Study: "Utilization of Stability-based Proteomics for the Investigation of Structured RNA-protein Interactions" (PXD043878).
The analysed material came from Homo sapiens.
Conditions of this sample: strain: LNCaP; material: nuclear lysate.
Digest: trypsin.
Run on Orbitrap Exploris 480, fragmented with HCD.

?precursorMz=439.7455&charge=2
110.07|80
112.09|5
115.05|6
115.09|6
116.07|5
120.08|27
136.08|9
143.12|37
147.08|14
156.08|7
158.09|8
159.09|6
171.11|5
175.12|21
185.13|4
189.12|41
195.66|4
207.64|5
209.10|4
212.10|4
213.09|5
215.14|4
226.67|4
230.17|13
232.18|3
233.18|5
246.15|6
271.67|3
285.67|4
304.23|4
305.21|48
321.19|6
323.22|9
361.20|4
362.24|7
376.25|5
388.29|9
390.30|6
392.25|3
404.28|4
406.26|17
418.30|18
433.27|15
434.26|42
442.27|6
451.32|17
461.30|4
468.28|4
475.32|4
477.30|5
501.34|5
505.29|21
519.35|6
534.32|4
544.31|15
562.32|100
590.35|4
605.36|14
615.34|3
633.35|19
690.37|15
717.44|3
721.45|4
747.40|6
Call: [+304.2071]-EAGAGGL [very strong]
PTMs: a TMTpro tag on the N-terminus | Monoisotopic mass: 877.4830 Da | Error: -7.4 ppm | Intensity explained: 45% | Observed mass: 877.476 Da | Cleavage: one end was not made by the enzyme | Order not shown by the fragments: none
Marked peaks:
- y2, 189.12
- y3, 246.15
- b1, 434.26
- b2, 505.29
- b3, 562.32
- b4, 633.35
- b5, 690.37
- b6, 747.40
- y2-18, 171.11
- b3-18, 544.31
- b4-18, 615.34
- a1, 406.26
- a2, 477.30
- a3, 534.32
- a4, 605.36
- cleaved tag, 305.21